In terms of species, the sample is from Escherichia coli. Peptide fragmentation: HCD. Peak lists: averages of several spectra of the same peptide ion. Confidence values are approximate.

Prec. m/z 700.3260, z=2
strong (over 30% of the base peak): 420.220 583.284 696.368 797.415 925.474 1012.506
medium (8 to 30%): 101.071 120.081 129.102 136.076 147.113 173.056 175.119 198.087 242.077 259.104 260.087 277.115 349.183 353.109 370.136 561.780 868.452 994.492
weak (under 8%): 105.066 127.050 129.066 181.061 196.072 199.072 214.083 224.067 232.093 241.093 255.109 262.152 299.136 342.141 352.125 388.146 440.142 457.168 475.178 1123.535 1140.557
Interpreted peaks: 175.119 is y1 +R; 262.152 is y2 +S; 349.183 is y3 +S; 420.220 is y4 +A; 583.284 is y5 +Y; 696.368 is y6 +L; 797.415 is y7 +T; 868.452 is y8 +A; 925.474 is y9 +G; 1012.506 is y10 +S; 1140.557 is y11 +Q; 173.056 is b2 +N[+0.9840]G; 260.087 is b3 +S; 388.146 is b4 +Q; 475.178 is b5 +S; 994.492 is y10-18; 1123.535 is y11-17; 561.780 is y11-18(2+); 242.077 is b3-18; 370.136 is b4-18; 457.168 is b5-18; 232.093 is a3; 129.066 is internal-GA; 101.071 is immonium Q; 136.076 is immonium Y
Rank 1: N[+0.9840]GSQSGATLYASSR (99%)
Mods: deamidation on N1; Calculated mass: 1398.6375 Da; Share of listed intensity explained: 80%; Cleavages seen: 12 of 13; Protein: Penicillin-binding protein activator LpoA (lpoA, P45464); Location: 558-571